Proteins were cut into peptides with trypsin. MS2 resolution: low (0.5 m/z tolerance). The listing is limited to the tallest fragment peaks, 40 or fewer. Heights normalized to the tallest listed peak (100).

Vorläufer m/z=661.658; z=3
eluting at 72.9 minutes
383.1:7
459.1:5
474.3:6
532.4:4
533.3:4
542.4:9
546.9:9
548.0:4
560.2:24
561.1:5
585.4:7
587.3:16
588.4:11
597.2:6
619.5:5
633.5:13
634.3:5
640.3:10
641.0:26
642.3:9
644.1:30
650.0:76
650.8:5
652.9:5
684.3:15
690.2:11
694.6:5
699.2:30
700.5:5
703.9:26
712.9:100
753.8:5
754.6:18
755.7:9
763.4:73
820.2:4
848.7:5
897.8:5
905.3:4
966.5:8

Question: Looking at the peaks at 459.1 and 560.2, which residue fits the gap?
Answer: It works out to 101.1, which fits threonine (T) (residue mass 101.0).

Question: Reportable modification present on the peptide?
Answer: Yes - cyclisation to pyroglutamate on the N-terminus.

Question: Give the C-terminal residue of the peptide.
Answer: Arginine, i.e. R.

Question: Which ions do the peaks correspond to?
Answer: 474.3 -> y_4, 587.3 -> y_5 +L, 700.5 -> y_6 +L, 640.3 -> y_11 2+, 684.3 -> y_12 2+ +S, 712.9 -> y_13 2+ +G, 763.4 -> y_14 2+ +T, 459.1 -> b_4, 560.2 -> b_5 +T, 642.3 -> b_12 2+, 699.2 -> b_13 2+ +L, 561.1 -> b_5 isotope

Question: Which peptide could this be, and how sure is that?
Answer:
  (-17.03)-QTDMTGSSQNHLLLDALR (secure, 99%)

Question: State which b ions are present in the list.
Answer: b4, b5, b12 and b13.

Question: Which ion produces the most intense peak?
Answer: The ion observed at m/z 712.9 is y_13 2+. It represents the last 13 residues (GSSQNHLLLDALR), charge 2+.